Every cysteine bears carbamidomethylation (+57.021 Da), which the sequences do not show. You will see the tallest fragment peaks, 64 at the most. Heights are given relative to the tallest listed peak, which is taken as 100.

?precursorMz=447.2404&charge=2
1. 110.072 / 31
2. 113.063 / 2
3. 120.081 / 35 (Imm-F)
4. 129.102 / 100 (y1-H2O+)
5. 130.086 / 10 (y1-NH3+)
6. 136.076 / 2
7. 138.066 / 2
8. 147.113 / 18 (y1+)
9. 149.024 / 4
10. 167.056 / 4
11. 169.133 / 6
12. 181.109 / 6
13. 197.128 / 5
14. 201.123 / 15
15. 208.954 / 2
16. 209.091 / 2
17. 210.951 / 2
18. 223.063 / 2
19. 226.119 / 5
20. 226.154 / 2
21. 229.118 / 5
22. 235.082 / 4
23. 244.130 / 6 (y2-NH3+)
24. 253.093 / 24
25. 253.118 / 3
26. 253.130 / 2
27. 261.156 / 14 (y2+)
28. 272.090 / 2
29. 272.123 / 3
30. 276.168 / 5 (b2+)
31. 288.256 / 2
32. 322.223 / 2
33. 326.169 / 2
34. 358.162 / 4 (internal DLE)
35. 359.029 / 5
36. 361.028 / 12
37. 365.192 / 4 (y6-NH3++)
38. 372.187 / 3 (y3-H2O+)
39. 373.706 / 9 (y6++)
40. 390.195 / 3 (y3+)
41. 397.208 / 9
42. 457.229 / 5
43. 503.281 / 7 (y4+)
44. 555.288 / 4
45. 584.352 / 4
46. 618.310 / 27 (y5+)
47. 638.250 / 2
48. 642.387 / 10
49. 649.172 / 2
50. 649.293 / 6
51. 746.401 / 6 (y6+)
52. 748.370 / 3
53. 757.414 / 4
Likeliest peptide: FKDLENK
Certainty: high
Modifications: none
Elemental formula: C40H64N10O13
Monoisotopic mass: 892.4654 Da
Share of listed intensity explained: 55%
Cleavages seen: 6 of 6
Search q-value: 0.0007
Observed mass: 892.466 Da
Stretches of unproven order: none

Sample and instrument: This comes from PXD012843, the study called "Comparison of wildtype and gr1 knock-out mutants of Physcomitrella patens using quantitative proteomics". The sample is from Physcomitrium patens. Experimental condition: material: protonema; treatment: high light; time: 1 h; mixed genotypes: wild type background (plastid roGFP2 sensor line) and gr1 knockout. Peptides were generated by digestion with trypsin. Instrument and fragmentation method: Q Exactive, HCD.